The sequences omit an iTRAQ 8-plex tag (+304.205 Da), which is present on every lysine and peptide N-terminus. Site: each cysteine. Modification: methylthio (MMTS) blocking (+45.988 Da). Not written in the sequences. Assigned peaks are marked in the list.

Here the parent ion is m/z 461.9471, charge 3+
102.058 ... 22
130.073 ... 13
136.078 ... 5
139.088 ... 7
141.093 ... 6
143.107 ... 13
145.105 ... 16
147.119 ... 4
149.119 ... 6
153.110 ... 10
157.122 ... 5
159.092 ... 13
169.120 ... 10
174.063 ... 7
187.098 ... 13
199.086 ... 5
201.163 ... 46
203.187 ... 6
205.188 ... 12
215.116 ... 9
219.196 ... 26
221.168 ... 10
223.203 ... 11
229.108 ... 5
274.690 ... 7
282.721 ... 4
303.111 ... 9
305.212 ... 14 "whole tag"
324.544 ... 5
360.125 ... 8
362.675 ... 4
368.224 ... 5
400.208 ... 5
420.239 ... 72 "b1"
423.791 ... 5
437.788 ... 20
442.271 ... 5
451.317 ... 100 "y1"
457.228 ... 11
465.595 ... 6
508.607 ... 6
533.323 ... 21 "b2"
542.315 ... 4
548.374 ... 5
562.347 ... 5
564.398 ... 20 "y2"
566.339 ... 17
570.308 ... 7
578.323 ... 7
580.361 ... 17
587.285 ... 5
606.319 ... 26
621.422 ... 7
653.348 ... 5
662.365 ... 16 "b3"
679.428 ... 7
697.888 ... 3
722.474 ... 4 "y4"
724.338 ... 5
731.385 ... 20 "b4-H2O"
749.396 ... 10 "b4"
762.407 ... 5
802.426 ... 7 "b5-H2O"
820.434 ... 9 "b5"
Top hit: DIESALK 99%
PTMs: only the fixed ones
Chemical formula: C47[13C]14H106N14[15N]2O19
Monoisotopic mass: 1382.8231 Da
Precursor mass error: -2.6 ppm
Explained intensity: 37%
Order not fixed by the main ion series: none

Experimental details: The study's record names Lupinus albus and Lupinus mutabilis. The sample: material: embryonic axes; time: 96 h in vitro culture; medium: Heller medium. Proteolysis: trypsin. Run on Q Exactive.